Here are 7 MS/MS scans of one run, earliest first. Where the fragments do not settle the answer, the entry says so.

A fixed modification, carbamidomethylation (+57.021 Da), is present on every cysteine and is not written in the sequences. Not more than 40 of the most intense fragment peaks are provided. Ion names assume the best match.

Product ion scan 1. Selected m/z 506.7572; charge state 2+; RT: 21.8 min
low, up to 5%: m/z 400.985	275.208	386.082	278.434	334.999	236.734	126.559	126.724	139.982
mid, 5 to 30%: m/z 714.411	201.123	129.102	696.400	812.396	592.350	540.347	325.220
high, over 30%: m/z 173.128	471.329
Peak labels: 275.208 = y2, 471.329 = y4, 812.396 = y7, 201.123 = b2, 129.102 = y1-H2O, 540.347 = y5-H3PO4, 714.411 = y7-H3PO4, 173.128 = a2
Possible sequences:
* SLSSS(+79.97)PVKK | 0.90

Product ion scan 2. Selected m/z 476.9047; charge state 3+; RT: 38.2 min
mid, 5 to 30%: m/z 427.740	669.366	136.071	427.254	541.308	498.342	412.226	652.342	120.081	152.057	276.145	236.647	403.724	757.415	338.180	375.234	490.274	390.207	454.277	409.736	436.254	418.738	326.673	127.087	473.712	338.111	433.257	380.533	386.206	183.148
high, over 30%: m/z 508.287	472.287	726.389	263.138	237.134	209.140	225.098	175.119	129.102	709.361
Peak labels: 175.119 = y1, 375.234 = y3, 472.287 = y4, 236.647 = y4^2, 237.134 = b2, 338.180 = b3, 508.287 = b5, 454.277 = y4-H2O, 541.308 = y5-H3PO4, 669.366 = y6-H3PO4, 726.389 = y7-H3PO4, 412.226 = y8-H3PO4^2, 433.257 = b4-H2O, 490.274 = b5-H2O, 209.140 = a2
Possible sequences:
* HVTLGPGQS(+79.97)PLSR | 0.99

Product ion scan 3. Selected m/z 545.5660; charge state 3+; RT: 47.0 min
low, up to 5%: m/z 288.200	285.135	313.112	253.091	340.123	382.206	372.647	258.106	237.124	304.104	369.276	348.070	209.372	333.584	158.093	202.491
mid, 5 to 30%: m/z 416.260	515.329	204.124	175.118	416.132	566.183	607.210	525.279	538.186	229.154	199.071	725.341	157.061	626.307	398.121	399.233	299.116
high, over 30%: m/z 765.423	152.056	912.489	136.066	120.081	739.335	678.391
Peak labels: 175.118 = y1, 288.200 = y2, 416.260 = y3, 515.329 = y4, 678.391 = y5, 765.423 = y6, 912.489 = y7, 525.279 = y8^2, 626.307 = y10^2, 158.093 = y1-NH3, 399.233 = y3-NH3, 725.341 = y12-H3PO4^2, 157.061 = b2-H3PO4, 313.112 = b6-H3PO4^2, 253.091 = DH internal, 285.135 = HF internal, 340.123 = SDH internal, 120.081 = imm. F
Possible sequences:
* SS(+79.97)ESDHFSYVQLR | 0.90
* S(+79.97)SESDHFSYVQLR | 0.05

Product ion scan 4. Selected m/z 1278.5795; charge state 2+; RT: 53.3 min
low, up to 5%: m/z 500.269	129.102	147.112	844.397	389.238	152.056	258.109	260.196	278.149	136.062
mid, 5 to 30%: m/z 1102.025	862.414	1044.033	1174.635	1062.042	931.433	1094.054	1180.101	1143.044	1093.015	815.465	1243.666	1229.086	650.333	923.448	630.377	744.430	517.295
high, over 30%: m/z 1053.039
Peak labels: 147.112 = y1, 260.196 = y2, 389.238 = y3, 517.295 = y4, 630.377 = y5, 744.430 = y6, 815.465 = y7, 1174.635 = y10, 1102.025 = y19^2, 129.102 = y1-H2O, 500.269 = y4-NH3, 1243.666 = y11-H3PO4, 1053.039 = y19-H3PO4^2, 1093.015 = y19-H2O^2, 258.109 = QE internal, 650.333 = PPNQGR internal
Possible sequences:
* ATT(+79.97)PPNQGRPDS(+79.97)PVYANLQELK | 0.80
* AT(+79.97)TPPNQGRPDS(+79.97)PVYANLQELK | 0.05

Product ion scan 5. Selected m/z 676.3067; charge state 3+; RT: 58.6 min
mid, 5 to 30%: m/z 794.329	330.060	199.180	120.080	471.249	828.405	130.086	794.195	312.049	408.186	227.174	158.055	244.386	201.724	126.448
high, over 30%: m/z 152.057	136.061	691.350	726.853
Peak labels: 691.350 = y6, 828.405 = y7, 471.249 = y8^2, 227.174 = b2, 408.186 = b3, 199.180 = a2
Possible sequences:
* LLT(+79.97)PS(+79.97)PTTDLHSGLQMR | 0.50
* LLT(+79.97)PSPT(+79.97)TDLHSGLQMR | 0.10
* LLTPS(+79.97)PT(+79.97)TDLHSGLQMR | 0.10
* LLT(+79.97)PSPTT(+79.97)DLHSGLQMR | 0.10
* something unlisted | 0.20

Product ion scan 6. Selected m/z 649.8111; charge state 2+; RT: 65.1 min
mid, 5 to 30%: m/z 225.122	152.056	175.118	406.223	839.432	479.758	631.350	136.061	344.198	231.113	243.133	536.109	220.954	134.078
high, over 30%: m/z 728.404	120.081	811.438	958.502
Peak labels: 175.118 = y1, 631.350 = y5, 728.404 = y6, 243.133 = b2, 811.438 = y7-H3PO4, 406.223 = y7-H3PO4^2, 958.502 = y8-H3PO4, 479.758 = y8-H3PO4^2, 225.122 = b2-H2O, 120.081 = imm. F
Possible sequences:
* (+42.01)-SIFT(+79.97)PTNQIR | 0.99

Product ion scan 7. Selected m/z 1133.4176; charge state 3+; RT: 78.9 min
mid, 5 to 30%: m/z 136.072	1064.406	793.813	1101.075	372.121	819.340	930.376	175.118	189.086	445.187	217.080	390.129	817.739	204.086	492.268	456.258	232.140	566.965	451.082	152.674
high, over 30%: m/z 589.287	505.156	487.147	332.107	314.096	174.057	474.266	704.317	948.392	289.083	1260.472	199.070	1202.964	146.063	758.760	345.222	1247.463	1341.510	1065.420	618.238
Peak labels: 175.118 = y1, 232.140 = y2, 345.222 = y3, 474.266 = y4, 589.287 = y5, 704.317 = y6, 819.340 = y7, 948.392 = y8, 456.258 = y4-H2O, 930.376 = y8-H2O, 1247.463 = y11-H3PO4, 793.813 = y14-H3PO4^2
Possible sequences:
* MDT(+79.97)DLYDEFGNYIGPELDS(+79.97)DEDDDELGR | 0.35
* MDTDLY(+79.97)DEFGNYIGPELDS(+79.97)DEDDDELGR | 0.30
* MDTDLYDEFGNY(+79.97)IGPELDS(+79.97)DEDDDELGR | 0.25

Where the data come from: Sample: Homo sapiens. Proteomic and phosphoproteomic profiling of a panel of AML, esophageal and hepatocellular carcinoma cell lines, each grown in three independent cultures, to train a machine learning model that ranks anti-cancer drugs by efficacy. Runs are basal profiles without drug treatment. The proteins had been digested by trypsin. The peptides were measured on Q Exactive Plus.